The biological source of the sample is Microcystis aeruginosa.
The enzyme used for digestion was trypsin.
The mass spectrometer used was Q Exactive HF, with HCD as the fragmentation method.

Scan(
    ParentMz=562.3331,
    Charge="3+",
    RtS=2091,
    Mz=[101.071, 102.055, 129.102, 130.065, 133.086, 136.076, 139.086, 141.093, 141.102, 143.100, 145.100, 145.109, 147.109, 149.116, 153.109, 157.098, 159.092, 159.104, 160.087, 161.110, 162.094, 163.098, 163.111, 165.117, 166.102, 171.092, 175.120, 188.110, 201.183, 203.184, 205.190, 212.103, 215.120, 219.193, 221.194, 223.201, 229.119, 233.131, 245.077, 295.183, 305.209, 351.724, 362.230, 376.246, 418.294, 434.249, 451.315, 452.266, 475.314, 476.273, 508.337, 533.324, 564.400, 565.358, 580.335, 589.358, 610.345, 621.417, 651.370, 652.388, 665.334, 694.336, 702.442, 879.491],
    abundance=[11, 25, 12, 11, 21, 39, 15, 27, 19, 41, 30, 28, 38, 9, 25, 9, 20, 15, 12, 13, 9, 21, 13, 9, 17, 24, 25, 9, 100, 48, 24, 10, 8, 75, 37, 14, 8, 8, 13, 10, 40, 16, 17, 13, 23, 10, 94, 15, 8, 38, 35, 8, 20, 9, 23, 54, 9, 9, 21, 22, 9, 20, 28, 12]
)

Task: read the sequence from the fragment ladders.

The precursor's neutral mass is 1683.977 Da, given m/z 562.3331 and charge 3+.

From a start of water plus a proton (19.018), the y ions read from the C-terminal end:
y1 451.315: +432.297 = K(+304.21)
y2 565.358: +114.043 = N
y3 652.388: +87.030 = S
What remains between the final y ion and the whole peptide (MH+)? 1032.60 = a gap, left open

From the N-terminus, the b series, with one proton (1.007) as its origin:
b1 362.230: +361.223 = G with the terminal +304.21
b2 476.273: +114.043 = N
b3 589.358: +113.085 = L/I
b4 702.442: +113.084 = L/I

Across the two ladders, b 702.442 to the complement of y 652.388: 331.16 = a gap, left open

Together the steps give [+304.2054]-GNLL[gap 331.16]SNK[+304.2054], with each open stretch written as its mass. L = Leu or Ile.

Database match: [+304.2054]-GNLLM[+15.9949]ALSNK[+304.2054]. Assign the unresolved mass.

M[+15.9949]AL accounts for the 331.16 gap (calc. 331.157).
Calculated mass 1683.980 Da; observed 1683.977 Da.

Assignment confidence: high
Fragment ions:
m/z 451.315: y1
m/z 565.358: y2
m/z 652.388: y3
m/z 362.230: b1
m/z 476.273: b2
m/z 589.358: b3
m/z 702.442: b4
m/z 305.209: whole tag